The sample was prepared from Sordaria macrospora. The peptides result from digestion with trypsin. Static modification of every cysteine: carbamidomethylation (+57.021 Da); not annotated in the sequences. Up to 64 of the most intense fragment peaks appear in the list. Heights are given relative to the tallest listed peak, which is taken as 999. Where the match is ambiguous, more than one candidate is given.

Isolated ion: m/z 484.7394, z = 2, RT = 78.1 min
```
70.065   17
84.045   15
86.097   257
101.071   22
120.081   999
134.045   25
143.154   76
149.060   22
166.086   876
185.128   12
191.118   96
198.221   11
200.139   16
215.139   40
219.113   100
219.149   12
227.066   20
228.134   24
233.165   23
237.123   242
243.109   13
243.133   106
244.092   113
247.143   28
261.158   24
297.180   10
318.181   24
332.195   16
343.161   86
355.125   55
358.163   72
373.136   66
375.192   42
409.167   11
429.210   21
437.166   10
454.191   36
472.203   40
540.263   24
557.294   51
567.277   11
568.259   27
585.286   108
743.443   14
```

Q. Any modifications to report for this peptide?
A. The answer is no.

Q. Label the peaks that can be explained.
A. immonium E-18 = 84.045, immonium L/I = 86.097, immonium Q = 101.071, immonium F = 120.081, y1 = 166.086, internal QV-28 = 200.139, a2 = 215.139, y2-18 = 219.113, internal VF-28 = 219.149, internal QV = 228.134, y2 = 237.123, b2 = 243.133, internal DQ = 244.092, internal VF = 247.143, internal VFA = 318.181, internal DQV = 343.161, internal EDQ-18 = 355.125, b3 = 358.163, internal EDQ = 373.136, internal EDQV = 472.203, a5 = 557.294, b5-18 = 567.277, b5-17 = 568.259, b5 = 585.286

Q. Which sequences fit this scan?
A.
1) LEDQVFAF (confidence 0.99)

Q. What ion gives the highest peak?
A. The signal at m/z 120.081 corresponds to immonium F, namely the immonium ion of phenylalanine.

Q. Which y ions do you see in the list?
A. y1 and y2.

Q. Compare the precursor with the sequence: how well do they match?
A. The computed m/z is 484.7398; the error is therefore -0.9 ppm.

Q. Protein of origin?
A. NADH-cytochrome b5 reductase (SMACR_08879, A0A8S9A0G8), residues 303 to 310.